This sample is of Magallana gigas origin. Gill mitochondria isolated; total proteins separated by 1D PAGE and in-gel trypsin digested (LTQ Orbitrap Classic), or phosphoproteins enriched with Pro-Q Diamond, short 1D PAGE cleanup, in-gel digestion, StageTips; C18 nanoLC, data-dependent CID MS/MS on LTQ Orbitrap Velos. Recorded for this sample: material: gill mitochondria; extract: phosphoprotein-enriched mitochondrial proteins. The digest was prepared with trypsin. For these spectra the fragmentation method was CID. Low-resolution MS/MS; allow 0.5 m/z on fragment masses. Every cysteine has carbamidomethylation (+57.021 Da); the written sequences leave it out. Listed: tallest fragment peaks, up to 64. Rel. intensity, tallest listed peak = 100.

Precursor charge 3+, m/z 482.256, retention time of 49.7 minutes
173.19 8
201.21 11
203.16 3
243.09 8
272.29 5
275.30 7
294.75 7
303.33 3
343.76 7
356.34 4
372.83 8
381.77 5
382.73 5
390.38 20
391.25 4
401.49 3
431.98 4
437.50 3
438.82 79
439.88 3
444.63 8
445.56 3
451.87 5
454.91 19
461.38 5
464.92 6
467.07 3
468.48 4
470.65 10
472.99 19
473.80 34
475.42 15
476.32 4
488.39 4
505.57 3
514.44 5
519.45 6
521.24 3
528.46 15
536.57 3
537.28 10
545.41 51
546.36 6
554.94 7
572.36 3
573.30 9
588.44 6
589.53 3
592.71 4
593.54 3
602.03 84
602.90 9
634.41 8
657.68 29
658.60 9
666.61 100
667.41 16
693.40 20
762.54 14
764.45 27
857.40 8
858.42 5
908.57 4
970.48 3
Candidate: [+42.0106]-AEIDEKELAEKK
How sure: confident
Elemental formula: C62H105N15O24
Theoretical neutral mass: 1443.7457 Da
Share of listed intensity explained: 46%
Cleavages seen: 7 of 11
Order taken from the database: D4-E7
What each peak is: y11 2+ = 666.61, y10 2+ = 602.03, y11-H2O 3+ = 438.82, y9 2+ = 545.41, y4 = 475.42, b2 = 243.09, b7 = 857.40, y2 = 275.30, y5 = 588.44, b7 isotope = 858.42, y4 isotope = 476.32, b9 2+ = 521.24, b8 = 970.48, y5 isotope = 589.53